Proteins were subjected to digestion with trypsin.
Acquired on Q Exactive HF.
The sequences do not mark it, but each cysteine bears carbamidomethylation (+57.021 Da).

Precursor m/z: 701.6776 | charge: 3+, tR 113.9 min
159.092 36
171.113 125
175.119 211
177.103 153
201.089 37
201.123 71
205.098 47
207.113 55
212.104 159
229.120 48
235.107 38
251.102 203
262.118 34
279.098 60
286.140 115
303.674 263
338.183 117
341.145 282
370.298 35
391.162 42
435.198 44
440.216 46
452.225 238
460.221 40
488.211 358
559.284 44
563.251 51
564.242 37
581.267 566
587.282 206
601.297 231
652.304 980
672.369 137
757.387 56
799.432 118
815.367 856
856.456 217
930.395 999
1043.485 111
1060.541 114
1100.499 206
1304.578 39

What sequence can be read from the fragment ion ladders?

The precursor, m/z 701.6776 with charge state 3+, has neutral mass 2102.011 Da.

Take water plus a proton (19.018) as the start and read the y series from the C-terminus:
y1 175.119: +156.101 = R
y2 338.183: +163.064 = Y
y3 452.225: +114.042 = N
y4 581.267: +129.042 = E
y5 652.304: +71.037 = A
y6 815.367: +163.063 = Y
y7 930.395: +115.028 = D
y8 1043.485: +113.090 = L/I
y9 1100.499: +57.014 = G
y11 1304.578: +204.079 = perhaps F + G (order unknown)
MH+ exceeds the last y ion by 798.44, corresponding to a gap, left open

b series, reading in from the N-terminus, initial value a proton (1.007):
b ion 440.216: +439.209 = a gap, left open
b ion 587.282: +147.066 = F
b ion 799.432: +212.150 = perhaps L/I + V (order unknown)
b ion 856.456: +57.024 = G
b ion 1060.541: +204.085 = perhaps F + G (order unknown)

Between the cleavages of b 856.456 and y 1100.499, by the precursor mass: 147.07 = F

What the steps support is [439.209]F[212.150]GFGLDYAENYR; they leave the rest open. Mass does not tell L from I, so L stands for either.

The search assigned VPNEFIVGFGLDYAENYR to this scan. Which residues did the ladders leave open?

VPNE accounts for the 439.209 gap (calc. 439.207).
IV accounts for the 212.150 gap (calc. 212.152).
The peptide's calculated mass is 2102.011 Da.

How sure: 99%
Fragment ions: int. GL 171.113; y1 175.119; int. GF-28 177.103; int. AE 201.089; int. LD-28 201.123; int. GF 205.098; int. YA-28 207.113; int. PN 212.104; int. LD 229.120; int. YA 235.107; int. DY-28 251.102; int. GFG 262.118; int. DY 279.098; int. GLD 286.140; y2 338.183; int. PNE 341.145; int. NEF 391.162; y3-17 435.198; b4 440.216; y3 452.225; int. PNEF 488.211; a5 559.284; y4-18 563.251; y4-17 564.242; y4 581.267; b5 587.282; int. PNEFI 601.297; y5 652.304; b7 799.432; y6 815.367; b8 856.456; y7 930.395; y8 1043.485; b10 1060.541; y9 1100.499; y11 1304.578